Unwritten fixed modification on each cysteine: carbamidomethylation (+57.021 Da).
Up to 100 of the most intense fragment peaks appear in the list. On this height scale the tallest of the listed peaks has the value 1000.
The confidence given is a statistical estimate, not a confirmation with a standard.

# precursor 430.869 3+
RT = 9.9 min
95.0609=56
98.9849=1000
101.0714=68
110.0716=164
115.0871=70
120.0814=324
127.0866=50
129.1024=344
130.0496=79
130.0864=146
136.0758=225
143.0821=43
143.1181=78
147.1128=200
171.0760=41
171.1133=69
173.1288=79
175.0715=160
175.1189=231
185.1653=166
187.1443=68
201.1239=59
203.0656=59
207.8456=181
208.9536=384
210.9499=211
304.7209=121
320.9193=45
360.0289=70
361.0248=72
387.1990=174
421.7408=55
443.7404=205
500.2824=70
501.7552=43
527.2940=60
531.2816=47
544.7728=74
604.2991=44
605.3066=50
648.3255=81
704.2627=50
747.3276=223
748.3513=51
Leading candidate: DSSDLPEESRR
Posterior probability: 90%
Alternative assignments: none close
Formula: C50H83N17O23; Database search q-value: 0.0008; From protein: Intraflagellar transport protein 140 homolog (IFT140, Q96RY7); Residues: 1179-1189; Measured neutral mass: 1289.585 Da
Fragment assignments: 175.1189 y1+, 387.1990 y6++, 443.7404 y7++, 544.7728 y9++, 203.0656 b2+, 175.0715 a2+

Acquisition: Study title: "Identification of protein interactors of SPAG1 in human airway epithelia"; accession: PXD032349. Sample from Homo sapiens. Proteins were digested with trypsin. Fragmentation: HCD; instrument: Q Exactive HF.